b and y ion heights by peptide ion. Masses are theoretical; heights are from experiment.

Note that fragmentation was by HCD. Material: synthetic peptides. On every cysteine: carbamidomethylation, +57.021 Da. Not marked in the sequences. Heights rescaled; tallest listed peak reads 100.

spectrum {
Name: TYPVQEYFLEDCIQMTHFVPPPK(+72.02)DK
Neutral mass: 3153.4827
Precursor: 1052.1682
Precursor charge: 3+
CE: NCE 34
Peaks
147.113 = 4 y1
262.140 = 5 y2
265.118 = 10 b2
362.171 = 3 b3
462.256 = 3 y3
559.309 = 23 y4
589.298 = 2 b5
656.361 = 32 y5
753.414 = 100 y6
852.483 = 6 y7
999.551 = 1 y8
1136.610 = 4 y9
1237.658 = 2 y10
1368.698 = 2 y11
1496.757 = 2 y12
}

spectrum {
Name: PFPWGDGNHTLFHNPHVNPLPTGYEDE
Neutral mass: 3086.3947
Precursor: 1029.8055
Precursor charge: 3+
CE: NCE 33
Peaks
148.060 = 24 y1
245.128 = 63 b2
263.087 = 27 y2
810.315 = 100 y7
977.461 = 16 b17(2+)
1020.452 = 34 y9
1134.495 = 19 y10
1139.551 = 16 b20(2+)
1280.578 = 23 y23(2+)
}

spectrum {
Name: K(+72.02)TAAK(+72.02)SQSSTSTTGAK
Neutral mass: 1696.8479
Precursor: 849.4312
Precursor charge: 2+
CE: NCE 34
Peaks
147.113 = 6 y1
218.150 = 4 y2
275.171 = 5 y3
302.171 = 32 b2
373.208 = 51 b3
376.219 = 17 y4
444.245 = 33 b4
477.267 = 9 y5
564.299 = 13 y6
665.346 = 11 y7
752.378 = 23 y8
839.411 = 32 y9
967.469 = 19 y10
1054.501 = 100 y11
1254.617 = 62 y12
1325.654 = 27 y13
1396.691 = 37 y14
1497.739 = 13 y15
}

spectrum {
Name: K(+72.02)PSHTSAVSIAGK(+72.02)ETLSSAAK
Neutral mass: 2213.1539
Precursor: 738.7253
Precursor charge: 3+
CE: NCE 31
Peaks
145.097 = 1 y3(2+)
147.113 = 30 y1
218.150 = 26 y2
289.187 = 12 y3
298.176 = 2 b2
312.161 = 9 b5(2+)
355.677 = 5 b6(2+)
376.219 = 26 y4
385.208 = 8 b3
391.196 = 11 b7(2+)
440.730 = 29 b8(2+)
463.251 = 47 y5
484.246 = 55 b9(2+)
503.774 = 21 y9(2+)
522.267 = 5 b4
532.285 = 3 y10(2+)
567.804 = 7 y11(2+)
576.335 = 30 y6
604.817 = 5 b12(2+)
623.315 = 5 b5
624.346 = 3 y12(2+)
677.383 = 57 y7
710.347 = 10 b6
717.396 = 2 y14(2+)
781.384 = 25 b7
806.425 = 81 y8
880.452 = 49 b8
963.494 = 7 b18(2+)
967.484 = 68 b9
1006.542 = 18 y9
1007.526 = 7 y20(2+)
1034.531 = 5 b20(2+)
1063.563 = 100 y10
1080.568 = 14 b10
1134.600 = 60 y11
1151.605 = 13 b11
1208.627 = 5 b12
1247.684 = 4 y12
1334.716 = 3 y13
1408.743 = 1 b13
1433.785 = 1 y14
}

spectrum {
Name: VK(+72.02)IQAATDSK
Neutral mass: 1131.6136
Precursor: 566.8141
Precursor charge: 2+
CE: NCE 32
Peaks
147.113 = 33 y1
234.145 = 32 y2
300.192 = 100 b2
342.208 = 1 b6(2+)
349.172 = 9 y3
413.276 = 15 b3
450.219 = 14 y4
517.280 = 15 y9(2+)
521.257 = 15 y5
541.334 = 2 b4
592.294 = 26 y6
612.372 = 2 b5
720.352 = 28 y7
833.436 = 83 y8
1033.552 = 7 y9
}

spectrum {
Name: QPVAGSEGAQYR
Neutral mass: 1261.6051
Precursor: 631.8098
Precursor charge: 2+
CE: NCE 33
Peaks
175.119 = 87 y1
226.119 = 7 b2
325.187 = 10 b3
338.182 = 12 y2
466.241 = 10 y3
537.278 = 8 y4
594.299 = 58 y5
723.342 = 23 y6
810.374 = 34 y7
867.396 = 100 y8
938.433 = 83 y9
1037.501 = 67 y10
}

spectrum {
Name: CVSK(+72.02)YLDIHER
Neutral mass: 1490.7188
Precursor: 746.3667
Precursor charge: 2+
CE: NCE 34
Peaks
175.119 = 30 y1
304.162 = 12 y2
441.220 = 19 y3
554.305 = 42 y4
616.817 = 3 y9(2+)
669.331 = 27 y5
710.318 = 3 b5
782.416 = 36 y6
945.479 = 64 y7
1145.595 = 21 y8
1232.627 = 100 y9
}

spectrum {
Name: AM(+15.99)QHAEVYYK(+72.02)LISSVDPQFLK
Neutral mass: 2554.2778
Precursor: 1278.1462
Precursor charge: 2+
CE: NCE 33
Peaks
147.113 = 10 y1
260.197 = 6 y2
347.138 = 5 b3
407.265 = 19 y3
484.197 = 14 b4
555.234 = 13 b5
632.377 = 100 y5
655.298 = 6 b10(2+)
684.277 = 15 b6
747.404 = 14 y6
783.345 = 18 b7
933.504 = 8 y8
946.409 = 12 b8
1020.536 = 15 y9
1109.472 = 6 b9
1133.620 = 7 y10
1246.704 = 6 y11
1309.588 = 9 b10
1422.672 = 4 b11
1446.820 = 4 y12
1535.756 = 7 b12
1772.947 = 9 y14
1872.015 = 4 y15
}